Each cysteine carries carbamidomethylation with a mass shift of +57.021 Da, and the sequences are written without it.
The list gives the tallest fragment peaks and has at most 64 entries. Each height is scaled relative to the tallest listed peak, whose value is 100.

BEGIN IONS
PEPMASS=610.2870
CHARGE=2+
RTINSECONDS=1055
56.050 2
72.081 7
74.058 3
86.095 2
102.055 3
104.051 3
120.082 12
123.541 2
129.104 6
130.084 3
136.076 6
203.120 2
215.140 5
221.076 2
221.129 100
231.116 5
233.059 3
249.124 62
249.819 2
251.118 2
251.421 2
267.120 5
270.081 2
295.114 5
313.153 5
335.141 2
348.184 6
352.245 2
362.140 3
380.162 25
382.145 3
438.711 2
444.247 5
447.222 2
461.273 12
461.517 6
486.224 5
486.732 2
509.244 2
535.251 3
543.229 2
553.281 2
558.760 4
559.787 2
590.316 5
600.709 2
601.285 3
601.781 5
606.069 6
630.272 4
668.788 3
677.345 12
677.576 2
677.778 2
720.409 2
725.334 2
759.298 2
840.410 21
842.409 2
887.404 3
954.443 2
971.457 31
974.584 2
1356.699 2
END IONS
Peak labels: y3 +SNK at 348.184; y4 +L at 461.273; y5 +E at 590.316; y6 +S at 677.345; y7 +Y at 840.410; y8 +M at 971.457; y8++ at 486.224; b2 +TF at 249.124; b3 +M at 380.162; b4 +Y at 543.229; b5 +S at 630.272; b6 +E at 759.298; y1-H2O at 129.104; y1-NH3 at 130.084; y4-NH3 at 444.247; b2-H2O at 231.116; a2 at 221.129; prec-H2O++ at 601.285; prec-NH3++ at 601.781; int. MYS at 382.145; imm(L/I) at 86.095; imm(E) at 102.055; imm(M) at 104.051; imm(F) at 120.082; imm(Y) at 136.076
Proposed peptide: TFMYSELSNK
Confidence: almost certain, 99%
Theoretical neutral mass: 1218.5591 Da
Mass error: +0.3 ppm
Backbone bonds with an ion: 6 of 9
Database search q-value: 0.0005
Protein: A-kinase anchoring protein 4 (AKAP4, F6Y5Z4)
Observed mass: 1218.559 Da
Residues the ladder does not order: T1-F2, S8-K10

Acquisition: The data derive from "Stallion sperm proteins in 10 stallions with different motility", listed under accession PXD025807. Material from Equus caballus was analysed. Recorded for this sample: material: spermatozoa; method: reversed-phase UHPLC, positive ESI, Q-TOF, auto MS/MS, label-free. Protein digestion was performed with trypsin. Fragmentation | CID.